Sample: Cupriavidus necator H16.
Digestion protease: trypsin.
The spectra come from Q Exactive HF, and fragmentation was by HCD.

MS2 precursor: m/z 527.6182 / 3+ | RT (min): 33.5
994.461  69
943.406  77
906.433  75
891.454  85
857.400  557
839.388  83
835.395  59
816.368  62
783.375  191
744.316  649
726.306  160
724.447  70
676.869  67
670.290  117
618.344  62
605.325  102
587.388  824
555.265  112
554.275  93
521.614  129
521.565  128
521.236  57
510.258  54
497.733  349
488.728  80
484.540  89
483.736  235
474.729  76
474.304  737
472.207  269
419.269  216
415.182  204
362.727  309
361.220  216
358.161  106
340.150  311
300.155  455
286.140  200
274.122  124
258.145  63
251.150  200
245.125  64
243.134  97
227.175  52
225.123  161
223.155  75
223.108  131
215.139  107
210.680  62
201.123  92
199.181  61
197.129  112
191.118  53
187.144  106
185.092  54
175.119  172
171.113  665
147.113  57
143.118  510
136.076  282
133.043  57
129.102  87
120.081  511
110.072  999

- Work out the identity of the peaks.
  {"y1 +R": 175.119, "y3 +VS": 361.220, "y4 +L": 474.304, "y5 +L": 587.388, "y6 +H": 724.447, "y6 2+": 362.727, "y7 2+ +L": 419.269, "y11 2+": 676.869, "b3 +EVE": 358.161, "b6 +RDD": 744.316, "b7 +L": 857.400, "b8 +H": 994.461, "b8 2+": 497.733, "b9 2+ +L": 554.275, "y2-NH3": 245.125, "b3-H2O": 340.150, "b6-H2O": 726.306, "b7-H2O": 839.388, "b8-H2O 2+": 488.728, "a2": 201.123, "prec-H2O 3+": 521.614, "internal-LL-CO": 199.181, "internal-LH-CO": 223.155, "internal-LL": 227.175, "internal-LH": 251.150, "imm. H": 110.072}

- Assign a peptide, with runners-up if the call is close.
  {"EVERDDLHLLVSR": 0.99}

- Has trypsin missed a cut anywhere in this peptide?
  1; cleavage was missed after R4.

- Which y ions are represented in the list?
  y1, y3, y4, y5, y6, y7 and y11.